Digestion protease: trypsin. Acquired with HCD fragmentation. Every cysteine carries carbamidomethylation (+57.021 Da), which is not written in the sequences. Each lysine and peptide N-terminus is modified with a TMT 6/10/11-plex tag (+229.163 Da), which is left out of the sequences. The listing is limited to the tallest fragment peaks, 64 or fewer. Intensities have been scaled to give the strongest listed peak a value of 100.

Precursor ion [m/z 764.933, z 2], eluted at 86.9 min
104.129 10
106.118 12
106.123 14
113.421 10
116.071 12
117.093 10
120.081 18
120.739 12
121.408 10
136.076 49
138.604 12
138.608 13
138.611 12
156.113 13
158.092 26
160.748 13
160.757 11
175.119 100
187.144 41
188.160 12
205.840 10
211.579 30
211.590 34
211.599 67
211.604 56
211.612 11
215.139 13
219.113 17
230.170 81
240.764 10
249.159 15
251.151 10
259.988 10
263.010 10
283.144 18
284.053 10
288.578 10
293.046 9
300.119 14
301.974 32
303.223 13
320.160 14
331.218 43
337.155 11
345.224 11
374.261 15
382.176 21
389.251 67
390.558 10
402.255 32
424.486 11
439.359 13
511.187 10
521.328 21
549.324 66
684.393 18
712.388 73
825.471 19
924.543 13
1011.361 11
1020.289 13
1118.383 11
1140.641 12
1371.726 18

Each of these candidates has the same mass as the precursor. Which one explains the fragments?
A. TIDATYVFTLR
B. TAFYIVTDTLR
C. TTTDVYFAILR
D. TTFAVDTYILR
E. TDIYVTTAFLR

(B)
b and y ions matched: 3 for A, 8 for B, 2 for C, 2 for D and 2 for E.

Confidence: secure, 99%
Matched peaks:
120.081 → immonium F
136.076 → immonium Y
158.092 → y1-NH3
175.119 → y1
230.170 → intact tag
303.223 → a1
331.218 → b1
374.261 → a2
382.176 → int. AFY
389.251 → y3
402.255 → b2
521.328 → a3
549.324 → b3
684.393 → a4
712.388 → b4
825.471 → b5
924.543 → b6